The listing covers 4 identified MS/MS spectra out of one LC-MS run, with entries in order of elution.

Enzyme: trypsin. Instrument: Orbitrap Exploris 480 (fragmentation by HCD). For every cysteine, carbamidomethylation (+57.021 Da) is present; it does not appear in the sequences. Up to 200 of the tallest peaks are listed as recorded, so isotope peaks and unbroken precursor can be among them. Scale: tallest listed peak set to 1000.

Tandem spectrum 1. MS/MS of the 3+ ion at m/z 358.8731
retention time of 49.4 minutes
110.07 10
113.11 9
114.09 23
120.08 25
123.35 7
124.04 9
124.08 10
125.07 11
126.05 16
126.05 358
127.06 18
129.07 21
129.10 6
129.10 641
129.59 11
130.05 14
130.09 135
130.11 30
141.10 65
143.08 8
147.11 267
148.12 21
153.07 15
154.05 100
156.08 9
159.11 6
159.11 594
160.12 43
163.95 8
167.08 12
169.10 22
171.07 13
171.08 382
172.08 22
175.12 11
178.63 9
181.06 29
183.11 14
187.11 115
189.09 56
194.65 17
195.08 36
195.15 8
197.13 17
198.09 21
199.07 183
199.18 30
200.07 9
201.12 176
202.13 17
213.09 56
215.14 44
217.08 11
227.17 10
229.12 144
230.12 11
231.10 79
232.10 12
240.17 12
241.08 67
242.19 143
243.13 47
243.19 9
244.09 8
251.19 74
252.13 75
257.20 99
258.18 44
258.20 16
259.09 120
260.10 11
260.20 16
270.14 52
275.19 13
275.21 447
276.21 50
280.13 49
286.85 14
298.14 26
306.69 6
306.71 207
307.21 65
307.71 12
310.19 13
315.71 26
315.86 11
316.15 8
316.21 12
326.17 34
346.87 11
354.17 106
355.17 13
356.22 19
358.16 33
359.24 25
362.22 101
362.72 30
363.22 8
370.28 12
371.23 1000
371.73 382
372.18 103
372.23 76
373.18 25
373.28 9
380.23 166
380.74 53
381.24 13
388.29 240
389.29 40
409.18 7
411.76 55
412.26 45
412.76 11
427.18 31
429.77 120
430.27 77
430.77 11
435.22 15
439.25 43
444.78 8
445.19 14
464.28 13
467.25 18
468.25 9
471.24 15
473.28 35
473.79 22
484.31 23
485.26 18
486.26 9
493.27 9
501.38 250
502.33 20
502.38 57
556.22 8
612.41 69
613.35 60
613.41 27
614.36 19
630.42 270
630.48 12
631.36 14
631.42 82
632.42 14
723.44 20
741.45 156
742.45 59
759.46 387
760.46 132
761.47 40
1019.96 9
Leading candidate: ESVEELIKK - high, 99%
Molecular formula: C47H83N11O17
Calculated monoisotopic mass: 1073.5968 Da
Share of listed intensity explained: 79%
Bond coverage: 8 of 8
Order taken from the database: none
Fragment ions: [(371.23, "y6-H2O^2"), (129.10, "y1-H2O"), (159.11, "SV-CO internal"), (275.21, "y2"), (759.46, "y6"), (371.73, "y6-H2O^2 isotope"), (630.42, "y5"), (147.11, "y1"), (501.38, "y4"), (388.29, "y3"), (306.71, "y5-H2O^2"), (199.07, "b2-H2O"), (201.12, "VE-CO internal"), (380.23, "y6^2"), (741.45, "y6-H2O"), (229.12, "VE internal"), (242.19, "IK internal"), (130.09, "y1-NH3"), (760.46, "y6 isotope"), (429.77, "y7^2"), (259.09, "EE internal"), (187.11, "SV internal"), (354.17, "EEL-H2O internal"), (372.18, "EEL internal"), (257.20, "y2-H2O"), (631.42, "y5 isotope"), (231.10, "EE-CO internal"), (430.27, "y7^2 isotope"), (372.23, "y6-H2O^2 2nd isotope"), (251.19, "y4^2"), (612.41, "y5-H2O"), (241.08, "EE-H2O internal"), (307.21, "y5-H2O^2 isotope"), (742.45, "y6-H2O isotope"), (502.38, "y4 isotope"), (189.09, "a2"), (380.74, "y6^2 isotope"), (276.21, "y2 isotope"), (243.13, "EL internal"), (258.18, "y2-NH3"), (215.14, "EL-CO internal"), (160.12, "SV-CO internal isotope"), (761.47, "y6 2nd isotope"), (389.29, "y3 isotope"), (473.28, "y8^2"), (358.16, "VEE internal"), (427.18, "b4-H2O"), (199.18, "LI-CO internal"), (613.41, "y5-H2O isotope"), (298.14, "b3-H2O"), (315.71, "y5^2"), (373.18, "EEL internal isotope"), (484.31, "ELIK internal"), (473.79, "y8^2 isotope"), (169.10, "SV-H2O internal"), (148.12, "y1 isotope"), (356.22, "ELI internal"), (485.26, "EELI internal"), (194.65, "y3^2"), (202.13, "VE-CO internal isotope"), (258.20, "y2-H2O isotope"), (471.24, "VEEL internal"), (632.42, "y5 2nd isotope"), (286.85, "y7^3"), (445.19, "b4"), (381.24, "y6^2 2nd isotope"), (464.28, "y8-H2O^2"), (355.17, "EEL-H2O internal isotope"), (307.71, "y5-H2O^2 2nd isotope"), (316.21, "y5^2 isotope"), (370.28, "y3-H2O"), (232.10, "EE-CO internal isotope"), (260.10, "EE internal isotope"), (129.59, "y2-NH3^2"), (315.86, "y8^3"), (430.77, "y7^2 2nd isotope"), (230.12, "VE internal isotope"), (217.08, "b2"), (227.17, "LI internal"), (243.19, "IK internal isotope"), (200.07, "b2-H2O isotope"), (486.26, "EELI internal isotope"), (316.15, "b3"), (556.22, "b5-H2O"), (195.15, "y3^2 isotope")]

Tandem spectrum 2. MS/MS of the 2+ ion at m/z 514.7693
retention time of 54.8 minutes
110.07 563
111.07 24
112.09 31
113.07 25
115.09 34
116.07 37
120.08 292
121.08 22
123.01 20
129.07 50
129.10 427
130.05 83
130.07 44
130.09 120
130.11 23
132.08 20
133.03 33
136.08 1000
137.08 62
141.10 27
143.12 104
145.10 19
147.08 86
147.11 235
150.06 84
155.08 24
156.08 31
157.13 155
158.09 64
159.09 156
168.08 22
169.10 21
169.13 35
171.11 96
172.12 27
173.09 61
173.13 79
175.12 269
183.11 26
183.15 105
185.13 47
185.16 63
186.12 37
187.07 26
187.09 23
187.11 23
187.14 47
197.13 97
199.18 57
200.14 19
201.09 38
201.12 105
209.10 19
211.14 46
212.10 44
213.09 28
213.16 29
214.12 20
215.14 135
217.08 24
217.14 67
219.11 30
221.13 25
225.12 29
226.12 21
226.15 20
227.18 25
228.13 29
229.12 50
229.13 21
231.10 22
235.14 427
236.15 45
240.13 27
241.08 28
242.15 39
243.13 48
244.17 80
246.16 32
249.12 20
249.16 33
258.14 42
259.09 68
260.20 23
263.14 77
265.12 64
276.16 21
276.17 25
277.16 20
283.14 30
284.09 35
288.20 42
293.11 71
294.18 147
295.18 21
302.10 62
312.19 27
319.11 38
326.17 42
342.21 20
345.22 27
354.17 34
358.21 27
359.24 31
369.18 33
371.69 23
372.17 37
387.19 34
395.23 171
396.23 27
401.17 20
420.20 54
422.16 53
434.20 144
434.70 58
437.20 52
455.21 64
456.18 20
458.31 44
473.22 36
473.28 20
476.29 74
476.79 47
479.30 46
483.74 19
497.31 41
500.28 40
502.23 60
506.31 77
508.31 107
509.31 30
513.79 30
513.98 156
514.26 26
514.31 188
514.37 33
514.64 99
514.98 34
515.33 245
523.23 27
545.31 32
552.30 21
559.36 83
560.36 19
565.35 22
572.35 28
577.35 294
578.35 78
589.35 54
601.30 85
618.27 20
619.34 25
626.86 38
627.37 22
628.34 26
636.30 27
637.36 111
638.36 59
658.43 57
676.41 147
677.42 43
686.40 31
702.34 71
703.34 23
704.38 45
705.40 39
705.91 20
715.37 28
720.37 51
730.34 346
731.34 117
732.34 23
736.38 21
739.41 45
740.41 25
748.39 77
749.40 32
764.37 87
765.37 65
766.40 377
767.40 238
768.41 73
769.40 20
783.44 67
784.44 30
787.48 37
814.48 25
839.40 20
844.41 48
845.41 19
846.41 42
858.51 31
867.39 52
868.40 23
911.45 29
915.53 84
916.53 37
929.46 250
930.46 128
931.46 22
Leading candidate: VYEELTFK - high, 99%
Molecular formula: C49H73N9O15
Calculated monoisotopic mass: 1027.5226 Da
Share of listed intensity explained: 34%
Bond coverage: 7 of 7
Order taken from the database: none
Fragment ions: [(136.08, "imm(Y)"), (129.10, "y1-H2O"), (235.14, "a2"), (766.40, "y6"), (120.08, "imm(F)"), (929.46, "y7"), (767.40, "y6 isotope"), (147.11, "y1"), (395.23, "y3"), (294.18, "y2"), (930.46, "y7 isotope"), (130.09, "y1-NH3"), (637.36, "y5"), (508.31, "y4"), (263.14, "b2"), (748.39, "y6-H2O"), (768.41, "y6 2nd isotope"), (137.08, "imm(Y) isotope"), (638.36, "y5 isotope"), (422.16, "YEE internal"), (236.15, "a2 isotope"), (372.17, "EEL internal"), (473.22, "EELT internal"), (354.17, "EEL-H2O internal"), (749.40, "y6-H2O isotope"), (509.31, "y4 isotope"), (911.45, "y7-H2O"), (396.23, "y3 isotope"), (619.34, "y5-H2O"), (276.17, "y2-H2O"), (931.46, "y7 2nd isotope"), (121.08, "imm(F) isotope"), (295.18, "y2 isotope"), (769.40, "y6 3rd isotope")]

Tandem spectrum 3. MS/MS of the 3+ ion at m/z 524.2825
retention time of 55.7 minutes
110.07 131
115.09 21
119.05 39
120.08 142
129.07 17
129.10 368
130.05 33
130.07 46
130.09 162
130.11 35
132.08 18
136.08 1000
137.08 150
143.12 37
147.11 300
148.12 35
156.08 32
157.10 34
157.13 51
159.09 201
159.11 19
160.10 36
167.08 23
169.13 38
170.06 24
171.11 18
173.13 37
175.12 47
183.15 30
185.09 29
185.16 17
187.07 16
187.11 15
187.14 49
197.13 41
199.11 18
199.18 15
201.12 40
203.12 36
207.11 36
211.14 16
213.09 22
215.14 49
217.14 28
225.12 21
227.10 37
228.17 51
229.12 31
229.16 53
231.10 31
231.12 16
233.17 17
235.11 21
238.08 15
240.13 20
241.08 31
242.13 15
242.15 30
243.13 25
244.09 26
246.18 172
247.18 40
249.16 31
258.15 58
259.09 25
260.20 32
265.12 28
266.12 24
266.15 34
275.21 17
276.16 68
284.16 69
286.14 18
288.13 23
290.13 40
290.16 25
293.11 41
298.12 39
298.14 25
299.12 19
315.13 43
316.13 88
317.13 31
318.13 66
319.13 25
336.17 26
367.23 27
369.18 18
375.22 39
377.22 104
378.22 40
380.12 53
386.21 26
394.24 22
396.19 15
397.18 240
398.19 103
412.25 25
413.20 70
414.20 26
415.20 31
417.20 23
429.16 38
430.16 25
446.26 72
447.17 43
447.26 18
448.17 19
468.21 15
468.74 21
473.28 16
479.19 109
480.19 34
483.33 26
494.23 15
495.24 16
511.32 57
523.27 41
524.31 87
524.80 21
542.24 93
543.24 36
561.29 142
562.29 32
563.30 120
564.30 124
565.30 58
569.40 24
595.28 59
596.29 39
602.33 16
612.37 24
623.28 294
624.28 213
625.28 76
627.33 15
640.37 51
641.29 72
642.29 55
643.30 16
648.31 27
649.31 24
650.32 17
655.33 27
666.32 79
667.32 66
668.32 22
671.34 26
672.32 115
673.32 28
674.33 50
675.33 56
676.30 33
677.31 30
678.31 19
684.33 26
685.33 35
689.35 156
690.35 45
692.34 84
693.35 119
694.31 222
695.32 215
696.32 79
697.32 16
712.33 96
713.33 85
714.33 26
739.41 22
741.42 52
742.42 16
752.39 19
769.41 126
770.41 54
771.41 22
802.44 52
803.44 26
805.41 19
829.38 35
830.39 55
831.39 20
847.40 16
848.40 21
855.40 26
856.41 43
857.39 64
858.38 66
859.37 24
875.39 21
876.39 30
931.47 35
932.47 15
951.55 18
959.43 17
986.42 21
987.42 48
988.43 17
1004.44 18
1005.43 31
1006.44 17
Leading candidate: KVPSVEEIQDAVEK - high, 99%
Molecular formula: C68H115N17O25
Calculated monoisotopic mass: 1569.8250 Da
Share of listed intensity explained: 25%
Bond coverage: 11 of 13
Order taken from the database: K1-V2, P3-S4
Fragment ions: [(129.10, "y1-H2O"), (147.11, "y1"), (130.09, "y1-NH3"), (689.35, "y6"), (561.29, "y5"), (769.41, "b7"), (672.32, "y6-NH3"), (542.24, "PSVEE internal"), (446.26, "y4"), (413.20, "PSVE internal"), (284.16, "VPS internal"), (276.16, "y2"), (258.15, "y2-H2O"), (511.32, "b5"), (770.41, "b7 isotope"), (741.42, "a7"), (802.44, "y7"), (640.37, "b6"), (228.17, "b2"), (690.35, "y6 isotope"), (315.13, "QDA internal"), (375.22, "y3"), (543.24, "PSVEE internal isotope"), (931.47, "y8"), (148.12, "y1 isotope"), (266.15, "VPS-H2O internal"), (562.29, "y5 isotope"), (673.32, "y6-NH3 isotope"), (655.33, "PSVEEI internal"), (803.44, "y7 isotope"), (671.34, "y6-H2O"), (414.20, "QDAV internal"), (483.33, "a5"), (336.17, "y6-H2O^2"), (412.25, "b4"), (612.37, "a6"), (394.24, "b4-H2O"), (752.39, "b7-NH3"), (286.14, "DAV internal"), (447.26, "y4 isotope"), (742.42, "a7 isotope"), (211.14, "b2-NH3"), (932.47, "y8 isotope")]
Probable second peptide in the scan: EERPEAYEWMVK/3 at m/z 522.91, with y2 246.18, b2 259.09, y3 377.22, b3 415.20, y4 563.30, b5 641.29, y5 692.34, b6 712.33, y6 855.40, b7 875.39, b8 1004.44

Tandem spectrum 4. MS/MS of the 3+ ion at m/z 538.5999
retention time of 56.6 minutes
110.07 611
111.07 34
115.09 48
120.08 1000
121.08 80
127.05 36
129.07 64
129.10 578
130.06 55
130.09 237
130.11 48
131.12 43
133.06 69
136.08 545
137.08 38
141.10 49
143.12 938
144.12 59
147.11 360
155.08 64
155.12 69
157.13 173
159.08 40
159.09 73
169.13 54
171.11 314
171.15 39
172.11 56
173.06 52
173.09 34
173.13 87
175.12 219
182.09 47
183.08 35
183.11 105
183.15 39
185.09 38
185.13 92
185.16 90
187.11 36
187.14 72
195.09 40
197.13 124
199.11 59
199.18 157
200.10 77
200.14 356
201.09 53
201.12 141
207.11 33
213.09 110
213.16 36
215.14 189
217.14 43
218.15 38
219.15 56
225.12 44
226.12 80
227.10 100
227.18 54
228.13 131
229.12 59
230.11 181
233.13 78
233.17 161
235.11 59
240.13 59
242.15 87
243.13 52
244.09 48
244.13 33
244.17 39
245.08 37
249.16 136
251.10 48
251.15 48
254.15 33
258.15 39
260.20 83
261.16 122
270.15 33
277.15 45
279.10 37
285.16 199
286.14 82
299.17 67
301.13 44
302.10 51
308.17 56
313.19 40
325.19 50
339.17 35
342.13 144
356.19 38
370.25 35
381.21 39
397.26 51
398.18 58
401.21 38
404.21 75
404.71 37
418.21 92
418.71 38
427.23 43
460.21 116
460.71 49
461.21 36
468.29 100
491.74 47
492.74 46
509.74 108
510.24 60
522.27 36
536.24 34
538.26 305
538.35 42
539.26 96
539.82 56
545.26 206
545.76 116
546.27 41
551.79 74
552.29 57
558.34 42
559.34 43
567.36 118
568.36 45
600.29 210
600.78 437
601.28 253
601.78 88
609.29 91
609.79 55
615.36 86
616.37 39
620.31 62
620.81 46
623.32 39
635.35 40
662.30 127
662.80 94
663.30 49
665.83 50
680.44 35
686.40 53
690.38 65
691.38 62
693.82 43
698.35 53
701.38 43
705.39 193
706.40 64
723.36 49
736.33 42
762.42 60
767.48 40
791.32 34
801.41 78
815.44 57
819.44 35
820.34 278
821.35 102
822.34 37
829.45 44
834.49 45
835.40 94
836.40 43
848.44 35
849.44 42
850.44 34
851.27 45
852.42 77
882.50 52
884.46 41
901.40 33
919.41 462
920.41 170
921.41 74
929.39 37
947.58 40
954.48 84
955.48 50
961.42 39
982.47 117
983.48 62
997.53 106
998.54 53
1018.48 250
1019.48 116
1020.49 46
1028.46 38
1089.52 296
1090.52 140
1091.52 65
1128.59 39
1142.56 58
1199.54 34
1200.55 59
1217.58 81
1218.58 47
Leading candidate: IAGDEMDDSIVAHIK - fairly high, 90%
Molecular formula: C68H112N18O25S
Calculated monoisotopic mass: 1612.7767 Da
Share of listed intensity explained: 16%
Bond coverage: 11 of 14
Order taken from the database: I1-A2, D4-M6
Fragment ions: [(110.07, "imm(H)"), (129.10, "y1-H2O"), (147.11, "y1"), (130.09, "y1-NH3"), (157.13, "a2"), (567.36, "y5"), (997.53, "y9"), (468.29, "y4"), (185.13, "b2"), (242.15, "b3"), (260.20, "y2"), (620.31, "y11-H2O^2"), (998.54, "y9 isotope"), (882.50, "y8"), (397.26, "y3"), (130.11, "y1-H2O isotope"), (620.81, "y11-H2O^2 isotope"), (568.36, "y5 isotope"), (767.48, "y7"), (680.44, "y6"), (339.17, "b4-H2O"), (1199.54, "b12-H2O"), (111.07, "imm(H) isotope")]
Probable second peptide in the scan: VDRPETHFPEDFDPYHPQVYAK/5 at m/z 538.26, with y2 218.15, y3 381.21, b6 698.35, y6 705.39, b7 835.40, b8 982.47